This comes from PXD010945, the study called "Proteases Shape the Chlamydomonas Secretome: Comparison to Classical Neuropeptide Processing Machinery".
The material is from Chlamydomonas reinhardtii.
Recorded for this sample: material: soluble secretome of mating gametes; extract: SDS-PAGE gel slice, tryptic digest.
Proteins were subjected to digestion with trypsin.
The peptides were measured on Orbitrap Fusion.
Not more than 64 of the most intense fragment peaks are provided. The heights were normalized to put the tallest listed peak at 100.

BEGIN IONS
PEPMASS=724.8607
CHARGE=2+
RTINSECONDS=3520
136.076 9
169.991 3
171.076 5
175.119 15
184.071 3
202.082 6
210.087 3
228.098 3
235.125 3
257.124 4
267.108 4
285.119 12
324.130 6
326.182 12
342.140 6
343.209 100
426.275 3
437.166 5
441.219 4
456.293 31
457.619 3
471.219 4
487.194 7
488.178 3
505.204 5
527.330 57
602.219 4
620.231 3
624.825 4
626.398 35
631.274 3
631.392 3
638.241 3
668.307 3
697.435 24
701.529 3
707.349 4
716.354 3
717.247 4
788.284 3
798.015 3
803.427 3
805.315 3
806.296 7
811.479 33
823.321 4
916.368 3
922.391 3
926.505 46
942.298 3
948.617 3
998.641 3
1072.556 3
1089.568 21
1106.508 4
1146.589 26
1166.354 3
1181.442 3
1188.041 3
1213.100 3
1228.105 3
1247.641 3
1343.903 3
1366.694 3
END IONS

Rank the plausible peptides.
#1 GGSTGYDNAVALPAR: confident, 99%

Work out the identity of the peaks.
ion	m/z
Imm-Y	136.08
y(1)+	175.12
b(3)-H2O+	184.07
b(3)+	202.08
b(4)-H2O+	285.12
y(3)-NH3+	326.18
b(5)-H2O+	342.14
y(3)+	343.21
int(TGYD)	437.17
y(4)+	456.29
b(6)-H2O+	505.20
y(5)+	527.33
b(7)-H2O+	620.23
y(6)+	626.40
b(7)+	638.24
y(7)+	697.44
b(9)-H2O+	805.32
b(9)-NH3+	806.30
y(8)+	811.48
b(9)+	823.32
b(10)+	922.39
y(9)+	926.51
y(10)+	1089.57
b(12)+	1106.51
y(11)+	1146.59
y(12)+	1247.64